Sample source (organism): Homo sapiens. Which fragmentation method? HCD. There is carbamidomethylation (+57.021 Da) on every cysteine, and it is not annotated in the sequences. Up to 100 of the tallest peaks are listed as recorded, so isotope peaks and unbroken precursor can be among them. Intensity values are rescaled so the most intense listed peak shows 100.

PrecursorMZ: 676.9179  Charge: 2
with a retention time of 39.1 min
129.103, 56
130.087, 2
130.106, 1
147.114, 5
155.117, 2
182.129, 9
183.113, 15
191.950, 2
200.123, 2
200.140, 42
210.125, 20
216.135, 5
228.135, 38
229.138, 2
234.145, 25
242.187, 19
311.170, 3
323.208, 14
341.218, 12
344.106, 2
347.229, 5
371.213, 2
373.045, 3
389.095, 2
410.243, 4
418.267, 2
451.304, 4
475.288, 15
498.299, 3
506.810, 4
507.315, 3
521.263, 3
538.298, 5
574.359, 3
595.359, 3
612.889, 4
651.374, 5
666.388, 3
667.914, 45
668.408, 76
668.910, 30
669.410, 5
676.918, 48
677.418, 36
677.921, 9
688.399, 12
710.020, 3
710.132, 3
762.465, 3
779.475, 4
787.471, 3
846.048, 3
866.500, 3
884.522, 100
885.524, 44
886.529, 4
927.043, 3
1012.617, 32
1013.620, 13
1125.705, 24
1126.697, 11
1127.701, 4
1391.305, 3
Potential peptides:
- QVIKPVNVGALSK [99%]
Modified residues: none
Formula: C61H109N17O17
Calculated monoisotopic mass: 1351.8187 Da
Matched intensity: 90%
Source protein: Protein-tyrosine sulfotransferase 1 (TPST1, O60507)
Residues: 289-301
Organism: Homo sapiens
Fragment assignments: 147.114 y1, 234.145 y2, 347.229 y3, 418.267 y4, 475.288 y5, 574.359 y6, 688.399 y7, 787.471 y8, 884.522 y9, 1012.617 y10, 506.810 y10^2, 1125.705 y11, 612.889 y12^2, 228.135 b2, 341.218 b3, 779.475 b7, 129.103 y1-18, 130.087 y1-17, 216.135 y2-18, 498.299 y10-17^2, 210.125 b2-18, 323.208 b3-18, 451.304 b4-18, 200.140 a2, 667.914 precursor-18^2, 668.408 precursor-17^2, 676.918 precursor^2, 242.187 int. IK, 311.170 int. PVN, 410.243 int. PVNV, 538.298 int. PVNVGA, 130.106 y1-18 iso1, 229.138 b2 iso1, 507.315 y10^2 iso1, 668.910 precursor-17^2 iso1, 669.410 precursor-17^2 iso2, 677.418 precursor^2 iso1, 677.921 precursor^2 iso2, 885.524 y9 iso1, 886.529 y9 iso2, 1013.620 y10 iso1